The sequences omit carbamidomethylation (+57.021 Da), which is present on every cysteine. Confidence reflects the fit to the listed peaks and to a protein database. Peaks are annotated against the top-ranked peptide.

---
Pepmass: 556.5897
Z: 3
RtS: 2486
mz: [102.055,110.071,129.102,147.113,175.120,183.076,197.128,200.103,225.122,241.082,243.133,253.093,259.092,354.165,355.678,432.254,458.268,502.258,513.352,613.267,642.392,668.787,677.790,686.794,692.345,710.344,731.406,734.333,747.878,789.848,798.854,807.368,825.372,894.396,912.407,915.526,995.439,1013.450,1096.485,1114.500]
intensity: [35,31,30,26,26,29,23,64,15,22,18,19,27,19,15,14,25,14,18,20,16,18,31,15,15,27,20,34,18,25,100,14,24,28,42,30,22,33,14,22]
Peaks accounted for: nothing assigned
Shortlist: unassigned

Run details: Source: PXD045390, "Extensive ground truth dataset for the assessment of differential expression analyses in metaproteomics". The protease used was trypsin. Spectra from Orbitrap Exploris 480, fragmentation method HCD.